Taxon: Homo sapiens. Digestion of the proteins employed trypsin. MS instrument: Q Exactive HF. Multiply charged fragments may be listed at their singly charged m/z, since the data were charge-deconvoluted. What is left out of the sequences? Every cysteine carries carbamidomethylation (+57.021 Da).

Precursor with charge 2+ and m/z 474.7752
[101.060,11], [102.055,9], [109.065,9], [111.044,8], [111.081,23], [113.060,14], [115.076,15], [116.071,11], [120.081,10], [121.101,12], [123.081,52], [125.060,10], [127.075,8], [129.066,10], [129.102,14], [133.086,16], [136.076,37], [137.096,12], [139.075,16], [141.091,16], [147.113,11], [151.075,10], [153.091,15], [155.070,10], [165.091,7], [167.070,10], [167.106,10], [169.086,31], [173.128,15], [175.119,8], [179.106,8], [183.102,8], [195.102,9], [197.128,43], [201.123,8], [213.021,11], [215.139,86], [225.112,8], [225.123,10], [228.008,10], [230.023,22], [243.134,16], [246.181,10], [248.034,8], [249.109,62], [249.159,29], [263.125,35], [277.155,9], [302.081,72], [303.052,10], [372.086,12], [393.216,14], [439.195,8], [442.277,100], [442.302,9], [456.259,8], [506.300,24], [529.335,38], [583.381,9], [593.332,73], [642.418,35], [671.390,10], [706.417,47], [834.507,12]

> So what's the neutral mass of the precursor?
Take the m/z, subtract 1.00728, multiply what remains by 2, and you get 947.536 Da.

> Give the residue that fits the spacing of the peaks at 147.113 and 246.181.
It works out to 99.068, which fits valine (V) (residue mass 99.068).

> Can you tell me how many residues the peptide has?
Number of residues: 8.

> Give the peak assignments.
102.055 a1; 129.102 y1-18; 147.113 y1; 215.139 a2; 225.123 b2-18; 243.134 b2; 246.181 y2; 393.216 y3; 442.302 y4-64; 506.300 y4; 529.335 y5-64; 593.332 y5; 642.418 y6-64; 706.417 y6

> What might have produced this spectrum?
EILSLM[Oxidation]VK
How sure: 99%

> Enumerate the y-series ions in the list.
y1, y2, y3, y4, y5 and y6.

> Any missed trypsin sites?
Missed cleavages: none.

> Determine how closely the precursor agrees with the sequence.
The calculated m/z comes out at 474.7754, for an error of -0.3 ppm.

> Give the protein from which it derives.
TNF receptor-associated factor 6 (TRAF6, Q9Y4K3), residues 126 to 133.